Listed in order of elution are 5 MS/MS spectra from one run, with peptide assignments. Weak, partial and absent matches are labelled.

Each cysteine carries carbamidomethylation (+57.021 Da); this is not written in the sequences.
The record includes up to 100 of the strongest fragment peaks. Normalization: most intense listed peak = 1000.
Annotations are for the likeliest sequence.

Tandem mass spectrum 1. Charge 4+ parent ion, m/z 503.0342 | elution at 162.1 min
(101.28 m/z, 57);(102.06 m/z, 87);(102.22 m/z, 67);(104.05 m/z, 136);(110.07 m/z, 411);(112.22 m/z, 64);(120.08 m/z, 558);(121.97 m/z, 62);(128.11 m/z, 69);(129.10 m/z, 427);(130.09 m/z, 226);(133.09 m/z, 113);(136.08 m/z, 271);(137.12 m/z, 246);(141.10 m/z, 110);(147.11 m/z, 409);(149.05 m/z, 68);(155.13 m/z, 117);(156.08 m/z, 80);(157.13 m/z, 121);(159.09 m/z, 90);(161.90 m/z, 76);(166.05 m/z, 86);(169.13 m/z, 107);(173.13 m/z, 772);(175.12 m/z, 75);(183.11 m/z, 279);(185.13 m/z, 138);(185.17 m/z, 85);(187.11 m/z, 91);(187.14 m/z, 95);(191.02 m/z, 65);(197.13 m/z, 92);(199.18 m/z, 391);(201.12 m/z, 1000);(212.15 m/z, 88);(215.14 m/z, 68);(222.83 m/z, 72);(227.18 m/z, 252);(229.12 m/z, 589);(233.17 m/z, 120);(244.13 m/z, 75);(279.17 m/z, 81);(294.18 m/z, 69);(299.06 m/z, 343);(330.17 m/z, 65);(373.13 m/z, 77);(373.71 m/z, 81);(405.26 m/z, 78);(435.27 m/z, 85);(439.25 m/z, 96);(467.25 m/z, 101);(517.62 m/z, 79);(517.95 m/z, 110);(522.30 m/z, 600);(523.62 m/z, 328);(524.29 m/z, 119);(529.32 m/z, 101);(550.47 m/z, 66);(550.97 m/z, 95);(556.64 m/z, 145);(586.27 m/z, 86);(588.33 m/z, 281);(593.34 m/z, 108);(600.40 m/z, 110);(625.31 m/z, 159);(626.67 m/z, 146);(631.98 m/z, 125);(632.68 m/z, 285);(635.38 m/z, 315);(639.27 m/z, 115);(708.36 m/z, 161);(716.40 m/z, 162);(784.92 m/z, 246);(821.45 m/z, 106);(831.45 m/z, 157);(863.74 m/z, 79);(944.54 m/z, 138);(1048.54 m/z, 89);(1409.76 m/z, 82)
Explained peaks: 104.05 imm M, 110.07 imm H, 129.10 y1-H2O, 130.09 y1-NH3, 147.11 y1, 201.12 a2, 229.12 b2, 244.13 int TAA, 523.62 y14^3, 524.29 b10-H2O^2, 556.64 y15^3, 588.33 y5, 632.68 y17^3, 716.40 y13^2, 784.92 y14^2, 821.45 b8, 831.45 y7, 944.54 y8
Proposed sequence: LDLVHTAALMLDKNN(deam)LVK
Estimated confidence: 0.50
Not ruled out: LDLVHTAALMLDKN(deam)NLVK - 0.50

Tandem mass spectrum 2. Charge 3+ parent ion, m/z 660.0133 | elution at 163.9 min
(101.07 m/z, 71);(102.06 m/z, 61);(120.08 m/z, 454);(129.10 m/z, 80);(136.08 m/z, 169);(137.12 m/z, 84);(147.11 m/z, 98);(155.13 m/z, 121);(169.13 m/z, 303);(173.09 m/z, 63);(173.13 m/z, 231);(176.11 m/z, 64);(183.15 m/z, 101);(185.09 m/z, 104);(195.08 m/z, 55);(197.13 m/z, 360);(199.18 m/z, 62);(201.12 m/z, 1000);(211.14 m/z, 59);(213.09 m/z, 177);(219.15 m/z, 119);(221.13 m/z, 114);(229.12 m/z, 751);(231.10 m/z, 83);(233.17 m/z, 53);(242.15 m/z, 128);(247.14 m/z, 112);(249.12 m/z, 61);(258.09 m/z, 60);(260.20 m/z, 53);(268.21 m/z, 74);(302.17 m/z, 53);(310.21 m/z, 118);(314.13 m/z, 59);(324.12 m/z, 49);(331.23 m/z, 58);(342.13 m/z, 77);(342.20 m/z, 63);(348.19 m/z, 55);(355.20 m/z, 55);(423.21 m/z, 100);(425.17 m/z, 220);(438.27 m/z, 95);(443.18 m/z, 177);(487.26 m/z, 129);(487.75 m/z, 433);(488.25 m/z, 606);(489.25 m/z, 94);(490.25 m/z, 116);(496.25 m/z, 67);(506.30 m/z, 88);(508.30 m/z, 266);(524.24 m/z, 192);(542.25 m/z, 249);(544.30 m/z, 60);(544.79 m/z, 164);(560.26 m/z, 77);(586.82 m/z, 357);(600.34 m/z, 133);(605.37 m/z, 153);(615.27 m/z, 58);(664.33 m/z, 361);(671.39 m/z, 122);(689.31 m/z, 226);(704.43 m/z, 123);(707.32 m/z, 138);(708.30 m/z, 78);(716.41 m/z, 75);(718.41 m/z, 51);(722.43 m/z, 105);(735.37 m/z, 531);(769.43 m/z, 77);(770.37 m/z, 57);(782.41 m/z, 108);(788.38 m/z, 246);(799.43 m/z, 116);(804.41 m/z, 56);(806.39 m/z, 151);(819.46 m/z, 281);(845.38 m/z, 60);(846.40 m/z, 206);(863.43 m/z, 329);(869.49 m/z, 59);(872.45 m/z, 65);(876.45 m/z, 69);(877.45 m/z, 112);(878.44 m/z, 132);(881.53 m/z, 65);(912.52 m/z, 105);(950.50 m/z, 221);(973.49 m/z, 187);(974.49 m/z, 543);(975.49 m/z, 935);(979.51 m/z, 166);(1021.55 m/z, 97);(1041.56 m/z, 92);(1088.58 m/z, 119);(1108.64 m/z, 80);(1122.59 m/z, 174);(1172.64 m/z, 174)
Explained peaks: 101.07 imm Q, 102.06 a1, 120.08 imm F, 129.10 y1-H2O, 147.11 y1, 213.09 b2-H2O, 231.10 b2, 260.20 y2, 310.21 int PVI, 331.23 y3, 342.13 b3-H2O, 348.19 int TVF, 423.21 y8-H2O^2, 438.27 int PVIQ, 443.18 b4-H2O, 542.25 b5-H2O, 560.26 b5, 586.82 y11^2, 600.34 y6-CH4SO, 664.33 y6, 689.31 b6-H2O, 707.32 b6, 735.37 y7, 788.38 b7-H2O, 799.43 y8-CH4SO, 806.39 b7, 846.40 y8-NH3, 863.43 y8, 912.52 y9-CH4SO, 1108.64 y11-CH4SO, 1172.64 y11
Proposed sequence: ETETVFVPVIQAGM(ox)EALK
Estimated confidence: 0.99

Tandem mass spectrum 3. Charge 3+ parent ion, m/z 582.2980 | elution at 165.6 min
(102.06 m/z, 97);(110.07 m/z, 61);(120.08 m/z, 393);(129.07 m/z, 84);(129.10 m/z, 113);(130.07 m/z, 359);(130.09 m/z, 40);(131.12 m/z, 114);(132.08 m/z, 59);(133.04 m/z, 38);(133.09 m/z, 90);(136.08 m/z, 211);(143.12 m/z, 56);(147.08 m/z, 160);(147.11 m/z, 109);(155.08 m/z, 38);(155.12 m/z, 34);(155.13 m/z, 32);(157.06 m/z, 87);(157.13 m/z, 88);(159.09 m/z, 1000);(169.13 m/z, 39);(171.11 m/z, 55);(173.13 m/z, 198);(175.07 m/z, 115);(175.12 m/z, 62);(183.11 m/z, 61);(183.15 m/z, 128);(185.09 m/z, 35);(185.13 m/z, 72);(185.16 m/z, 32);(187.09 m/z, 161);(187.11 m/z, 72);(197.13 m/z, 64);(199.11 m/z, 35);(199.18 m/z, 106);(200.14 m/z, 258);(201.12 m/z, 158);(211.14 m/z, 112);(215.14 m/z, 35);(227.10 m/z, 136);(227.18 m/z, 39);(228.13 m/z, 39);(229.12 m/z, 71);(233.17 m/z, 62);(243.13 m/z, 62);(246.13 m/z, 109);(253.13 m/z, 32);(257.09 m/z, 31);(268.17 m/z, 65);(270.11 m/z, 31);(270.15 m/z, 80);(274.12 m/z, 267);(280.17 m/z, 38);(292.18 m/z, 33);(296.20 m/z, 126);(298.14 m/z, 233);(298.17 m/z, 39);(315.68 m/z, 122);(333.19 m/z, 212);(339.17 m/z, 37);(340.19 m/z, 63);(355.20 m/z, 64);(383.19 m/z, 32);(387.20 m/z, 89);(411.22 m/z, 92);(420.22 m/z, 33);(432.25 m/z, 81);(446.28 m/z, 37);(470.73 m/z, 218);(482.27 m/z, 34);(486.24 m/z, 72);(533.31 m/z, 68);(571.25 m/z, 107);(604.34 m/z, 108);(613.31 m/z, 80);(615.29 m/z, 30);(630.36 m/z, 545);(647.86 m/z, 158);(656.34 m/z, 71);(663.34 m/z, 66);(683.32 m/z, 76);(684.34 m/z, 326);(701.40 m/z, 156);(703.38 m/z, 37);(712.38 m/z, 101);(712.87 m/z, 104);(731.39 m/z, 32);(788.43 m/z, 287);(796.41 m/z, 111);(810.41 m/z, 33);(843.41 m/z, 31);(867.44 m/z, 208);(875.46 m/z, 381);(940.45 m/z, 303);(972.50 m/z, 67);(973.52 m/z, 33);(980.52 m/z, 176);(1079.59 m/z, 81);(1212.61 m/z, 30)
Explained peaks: 102.06 imm E, 129.10 y1-H2O, 130.09 y1-NH3, 133.04 imm C(cam), 147.11 y1, 159.09 imm W, 246.13 a2, 274.12 b2, 280.17 int PSL-H2O, 298.14 int PEA, 298.17 int PSL, 315.68 y5^2, 333.19 y2, 340.19 int LPE, 387.20 b3, 411.22 int LPEA, 446.28 y3, 533.31 y4, 571.25 int PEAWS, 613.31 b5, 630.36 y5, 656.34 a6, 684.34 b6, 701.40 y6, 788.43 y7, 875.46 y8
Proposed sequence: LCLPEAWSSAPSLWK
Estimated confidence: 0.99

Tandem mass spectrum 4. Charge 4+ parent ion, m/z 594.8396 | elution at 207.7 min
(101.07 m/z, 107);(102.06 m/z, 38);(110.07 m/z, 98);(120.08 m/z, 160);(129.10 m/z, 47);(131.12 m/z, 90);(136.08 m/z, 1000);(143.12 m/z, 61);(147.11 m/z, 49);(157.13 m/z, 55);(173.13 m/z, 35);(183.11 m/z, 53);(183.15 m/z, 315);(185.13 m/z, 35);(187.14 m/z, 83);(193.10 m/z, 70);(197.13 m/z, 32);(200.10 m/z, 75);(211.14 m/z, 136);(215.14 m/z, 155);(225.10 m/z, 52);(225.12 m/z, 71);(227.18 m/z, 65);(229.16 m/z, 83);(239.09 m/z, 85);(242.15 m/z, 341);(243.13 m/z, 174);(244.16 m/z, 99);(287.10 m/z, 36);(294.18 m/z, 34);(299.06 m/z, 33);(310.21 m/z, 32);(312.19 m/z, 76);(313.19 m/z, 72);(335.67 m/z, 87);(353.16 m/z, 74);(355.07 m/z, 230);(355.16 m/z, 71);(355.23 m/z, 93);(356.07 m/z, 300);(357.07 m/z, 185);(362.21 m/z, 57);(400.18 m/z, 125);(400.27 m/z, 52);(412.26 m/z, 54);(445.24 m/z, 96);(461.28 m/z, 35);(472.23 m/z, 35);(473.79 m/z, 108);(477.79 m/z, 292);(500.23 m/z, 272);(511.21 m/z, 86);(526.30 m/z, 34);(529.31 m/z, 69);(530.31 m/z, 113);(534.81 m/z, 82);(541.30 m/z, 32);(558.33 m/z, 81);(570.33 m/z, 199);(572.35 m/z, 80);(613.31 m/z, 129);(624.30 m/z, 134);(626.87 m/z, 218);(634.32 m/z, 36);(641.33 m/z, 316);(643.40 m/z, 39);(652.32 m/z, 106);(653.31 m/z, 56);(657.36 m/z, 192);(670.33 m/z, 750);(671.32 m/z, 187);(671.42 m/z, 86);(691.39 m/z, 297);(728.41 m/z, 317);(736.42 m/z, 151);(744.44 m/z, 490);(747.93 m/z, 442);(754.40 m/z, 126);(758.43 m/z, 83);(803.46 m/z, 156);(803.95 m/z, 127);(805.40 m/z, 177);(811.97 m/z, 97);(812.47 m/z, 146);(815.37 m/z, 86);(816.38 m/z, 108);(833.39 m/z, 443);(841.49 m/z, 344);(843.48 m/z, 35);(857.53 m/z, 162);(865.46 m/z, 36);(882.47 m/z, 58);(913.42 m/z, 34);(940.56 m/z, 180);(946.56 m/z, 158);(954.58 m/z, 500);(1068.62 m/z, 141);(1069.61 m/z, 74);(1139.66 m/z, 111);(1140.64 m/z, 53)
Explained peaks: 101.07 imm Q, 102.06 imm E, 129.10 y1-H2O, 147.11 y1, 225.12 b2-NH3, 242.15 b2, 244.16 y2, 287.10 int N(deam)GN, 313.19 int LAQ, 355.23 b3, 400.18 int LN(deam)GN, 400.27 y3, 412.26 int LAQV, 526.30 y9-NH3^2, 529.31 y4, 534.81 y9^2, 570.33 y10^2, 624.30 b6-NH3, 626.87 y11^2, 641.33 b6, 657.36 y5, 691.39 y12^2, 728.41 y6, 747.93 y13^2, 754.40 b7, 811.97 y14^2, 812.47 y14^2 iso1, 841.49 y7, 882.47 b8, 940.56 y8, 1068.62 y9, 1139.66 y10
Proposed sequence: LQLN(deam)GNLQLELAQVLAQERPK
Estimated confidence: 0.65
Not ruled out: LQLNGN(deam)LQLELAQVLAQERPK - 0.35

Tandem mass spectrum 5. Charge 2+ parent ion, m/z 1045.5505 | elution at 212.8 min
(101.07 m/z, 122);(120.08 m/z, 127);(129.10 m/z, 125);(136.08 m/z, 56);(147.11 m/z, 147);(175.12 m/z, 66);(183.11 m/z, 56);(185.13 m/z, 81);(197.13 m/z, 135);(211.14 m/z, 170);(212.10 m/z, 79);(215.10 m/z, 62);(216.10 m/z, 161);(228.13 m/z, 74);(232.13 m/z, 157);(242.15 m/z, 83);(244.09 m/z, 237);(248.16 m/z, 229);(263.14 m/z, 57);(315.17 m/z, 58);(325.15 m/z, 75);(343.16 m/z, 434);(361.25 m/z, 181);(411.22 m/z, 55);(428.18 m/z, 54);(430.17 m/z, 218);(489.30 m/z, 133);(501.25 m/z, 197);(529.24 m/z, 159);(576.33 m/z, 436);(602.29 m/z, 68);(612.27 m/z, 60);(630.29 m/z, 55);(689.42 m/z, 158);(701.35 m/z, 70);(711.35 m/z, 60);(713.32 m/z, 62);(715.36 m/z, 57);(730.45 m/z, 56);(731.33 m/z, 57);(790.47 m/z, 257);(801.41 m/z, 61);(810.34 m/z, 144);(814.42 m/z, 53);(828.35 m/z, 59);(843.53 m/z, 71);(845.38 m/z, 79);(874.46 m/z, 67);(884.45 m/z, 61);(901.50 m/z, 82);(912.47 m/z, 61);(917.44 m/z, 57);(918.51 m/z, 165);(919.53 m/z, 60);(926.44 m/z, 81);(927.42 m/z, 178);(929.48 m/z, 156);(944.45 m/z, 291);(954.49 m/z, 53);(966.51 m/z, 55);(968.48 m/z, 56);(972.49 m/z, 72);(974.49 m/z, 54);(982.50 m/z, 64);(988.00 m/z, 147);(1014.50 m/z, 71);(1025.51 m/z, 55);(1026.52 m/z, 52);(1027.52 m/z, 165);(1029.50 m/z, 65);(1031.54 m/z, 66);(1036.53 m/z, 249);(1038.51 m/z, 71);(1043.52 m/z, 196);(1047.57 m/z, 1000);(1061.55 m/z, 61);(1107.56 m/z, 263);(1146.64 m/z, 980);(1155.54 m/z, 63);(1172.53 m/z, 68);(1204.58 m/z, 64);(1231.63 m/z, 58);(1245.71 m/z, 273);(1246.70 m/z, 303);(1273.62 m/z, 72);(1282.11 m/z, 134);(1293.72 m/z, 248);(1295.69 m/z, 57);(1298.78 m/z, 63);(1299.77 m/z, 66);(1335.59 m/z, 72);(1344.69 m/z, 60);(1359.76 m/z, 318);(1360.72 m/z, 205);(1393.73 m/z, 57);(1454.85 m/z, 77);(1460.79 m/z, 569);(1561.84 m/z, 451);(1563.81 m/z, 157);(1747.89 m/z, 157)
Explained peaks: 101.07 imm Q, 129.10 y1-H2O, 147.11 y1, 215.10 b2, 216.10 int TN, 242.15 int QL, 244.09 int N(deam)Q, 248.16 y2, 315.17 a3, 325.15 b3-H2O, 343.16 b3, 361.25 y3, 430.17 int N(deam)QW, 489.30 y4, 501.25 a4, 529.24 b4, 576.33 y5, 602.29 a5, 612.27 b5-H2O, 630.29 b5, 689.42 y6, 713.32 b6-H2O, 731.33 b6, 790.47 y7, 828.35 b7-NH3, 845.38 b7, 874.46 y15^2, 901.50 y8-NH3, 926.44 b8-H2O, 927.42 b8-NH3, 944.45 b8, 1025.51 b9-H2O, 1036.53 precursor-H2O^2, 1043.52 b9, 1047.57 y9, 1146.64 y10, 1155.54 b10-NH3, 1245.71 y11, 1359.76 y12, 1460.79 y13, 1561.84 y14
Proposed sequence: VN(deam)QWTTNVVEQTLSQLTK
Estimated confidence: 0.90

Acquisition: Taxonomy: Homo sapiens. Enzyme used for proteolysis: trypsin. Acquired with HCD fragmentation.